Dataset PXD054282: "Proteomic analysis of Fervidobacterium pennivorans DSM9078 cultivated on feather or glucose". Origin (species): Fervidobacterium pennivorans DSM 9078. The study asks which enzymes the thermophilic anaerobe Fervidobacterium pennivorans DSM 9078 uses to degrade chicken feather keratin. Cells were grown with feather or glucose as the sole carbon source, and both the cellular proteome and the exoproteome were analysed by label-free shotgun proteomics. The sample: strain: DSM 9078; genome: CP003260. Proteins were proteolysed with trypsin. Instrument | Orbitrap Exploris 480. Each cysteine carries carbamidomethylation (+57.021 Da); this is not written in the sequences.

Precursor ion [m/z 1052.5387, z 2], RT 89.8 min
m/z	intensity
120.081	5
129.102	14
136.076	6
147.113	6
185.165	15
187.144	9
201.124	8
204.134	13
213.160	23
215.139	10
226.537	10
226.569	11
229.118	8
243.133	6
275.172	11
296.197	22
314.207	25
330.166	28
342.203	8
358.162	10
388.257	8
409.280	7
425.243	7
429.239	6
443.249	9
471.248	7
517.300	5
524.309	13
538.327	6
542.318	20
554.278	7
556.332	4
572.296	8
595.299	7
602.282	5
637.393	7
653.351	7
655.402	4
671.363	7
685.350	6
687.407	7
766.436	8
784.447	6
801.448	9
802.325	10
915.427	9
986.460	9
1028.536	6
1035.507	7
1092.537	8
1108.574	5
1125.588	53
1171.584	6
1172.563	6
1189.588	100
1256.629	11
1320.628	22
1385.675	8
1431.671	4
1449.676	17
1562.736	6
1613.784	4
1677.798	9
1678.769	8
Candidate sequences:
1. LVTIDIEMPGSM[+15.9949]NGLELAGK	99%
Mass error: +1.7 ppm
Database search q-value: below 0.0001
Precursor neutral mass: 2103.063 Da
Termini: one end was not made by the enzyme
Order not shown by the fragments: L1-V2, S11-M12, G14-L15
Fragment matches: 129.102 y1-18 | 147.113 y1 | 185.165 a2 | 187.144 TI-28 internal | 201.124 VT internal | 204.134 y2 | 213.160 b2 | 215.139 TI internal | 229.118 ID internal | 243.133 IE internal | 275.172 y3 | 296.197 b3-18 | 314.207 b3 | 330.166 TID internal | 342.203 IDI internal | 358.162 DIE internal | 388.257 y4 | 409.280 b4-18 | 443.249 TIDI internal | 471.248 IDIE internal | 517.300 y5 | 524.309 b5-18 | 542.318 b5 | 595.299 y12(2+) | 637.393 b6-18 | 655.402 b6 | 687.407 y7 | 766.436 b7-18 | 784.447 b7 | 801.448 y8 | 1028.536 y11-64 | 1035.507 y10 | 1092.537 y11 | 1125.588 y12-64 | 1171.584 y12-18 | 1172.563 y12-17 | 1189.588 y12 | 1256.629 y13-64 | 1320.628 y13 | 1385.675 y14-64 | 1431.671 y14-18 | 1449.676 y14 | 1613.784 y16-64 | 1677.798 y16